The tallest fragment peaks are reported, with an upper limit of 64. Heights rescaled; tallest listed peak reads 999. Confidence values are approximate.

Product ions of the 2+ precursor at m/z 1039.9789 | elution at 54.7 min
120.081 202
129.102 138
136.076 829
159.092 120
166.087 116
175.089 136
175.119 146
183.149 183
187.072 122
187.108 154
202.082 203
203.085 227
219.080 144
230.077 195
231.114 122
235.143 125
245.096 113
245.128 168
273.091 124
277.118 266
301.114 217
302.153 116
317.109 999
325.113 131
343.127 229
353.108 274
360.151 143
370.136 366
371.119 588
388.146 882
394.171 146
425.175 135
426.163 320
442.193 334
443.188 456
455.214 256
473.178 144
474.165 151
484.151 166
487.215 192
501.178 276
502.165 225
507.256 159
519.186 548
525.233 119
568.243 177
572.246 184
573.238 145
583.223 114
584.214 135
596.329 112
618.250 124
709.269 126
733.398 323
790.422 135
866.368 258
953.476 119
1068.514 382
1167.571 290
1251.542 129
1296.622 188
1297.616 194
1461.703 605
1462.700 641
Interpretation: SNDAMVPISGIQHGYDVEF, 0.90
Modifications: none | Molecular formula: C91H135N23O31S | Monoisotopic mass: 2077.9415 Da | Precursor error: +0.8 ppm | Matched intensity: 54% | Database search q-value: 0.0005 | Precursor neutral mass: 2077.943 Da | Termini: one end was not made by the enzyme | Residues whose order the peaks leave open: S1-N2, P7-Q12, H13-E18
Ion assignments: imm F (120.08), imm Y (136.08), y1 (166.09), AM-CO internal (175.09), DA internal (187.07), b2 (202.08), AM internal (203.09), ND internal (230.08), MV internal (231.11), y2-H2O (277.12), NDA internal (301.11), AMV internal (302.15), b3 (317.11), a4 (360.15), b4-H2O (370.14), b4-NH3 (371.12), b4 (388.15), HGYD internal (473.18), b5-H2O (501.18), b5-NH3 (502.17), b5 (519.19), b6 (618.25), y7 (866.37), y13 (1461.70), y13 isotope (1462.70)

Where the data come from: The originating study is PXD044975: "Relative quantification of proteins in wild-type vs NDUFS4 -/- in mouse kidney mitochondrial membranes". The analysed material came from Mus musculus. The sample: material: kidney mitochondrial membranes; genotype: wild type; health: healthy; time: age 4-5 weeks. Proteins were subjected to digestion with trypsin. Setup: Q Exactive HF, HCD.